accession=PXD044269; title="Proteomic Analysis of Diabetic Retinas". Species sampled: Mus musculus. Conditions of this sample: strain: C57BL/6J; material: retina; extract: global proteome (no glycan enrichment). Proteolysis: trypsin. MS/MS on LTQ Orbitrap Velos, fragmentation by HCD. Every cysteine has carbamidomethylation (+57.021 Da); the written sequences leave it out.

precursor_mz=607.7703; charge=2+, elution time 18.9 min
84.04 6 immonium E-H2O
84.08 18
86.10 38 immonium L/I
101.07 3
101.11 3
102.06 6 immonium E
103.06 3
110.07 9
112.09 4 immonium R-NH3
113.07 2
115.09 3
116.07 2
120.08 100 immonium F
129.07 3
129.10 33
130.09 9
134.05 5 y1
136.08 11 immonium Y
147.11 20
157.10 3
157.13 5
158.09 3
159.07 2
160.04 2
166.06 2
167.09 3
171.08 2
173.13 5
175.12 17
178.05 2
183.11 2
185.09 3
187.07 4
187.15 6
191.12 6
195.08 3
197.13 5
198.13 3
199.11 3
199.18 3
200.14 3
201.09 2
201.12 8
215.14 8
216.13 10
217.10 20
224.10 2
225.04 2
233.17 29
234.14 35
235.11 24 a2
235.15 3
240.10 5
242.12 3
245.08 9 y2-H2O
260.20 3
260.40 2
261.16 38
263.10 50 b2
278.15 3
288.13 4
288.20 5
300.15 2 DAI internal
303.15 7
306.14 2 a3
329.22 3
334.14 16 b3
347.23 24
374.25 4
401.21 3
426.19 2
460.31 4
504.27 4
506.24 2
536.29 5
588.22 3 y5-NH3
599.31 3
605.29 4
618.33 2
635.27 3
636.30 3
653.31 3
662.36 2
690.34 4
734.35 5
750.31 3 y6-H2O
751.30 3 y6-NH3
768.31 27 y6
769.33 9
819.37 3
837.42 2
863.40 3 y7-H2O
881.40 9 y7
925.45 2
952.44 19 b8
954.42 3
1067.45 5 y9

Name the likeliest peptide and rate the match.
FDAIYRGEED
P(correct): 99%

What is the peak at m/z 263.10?
The peak at m/z 263.10 comes from b2, that is, the first 2 residues (FD), charge 1+.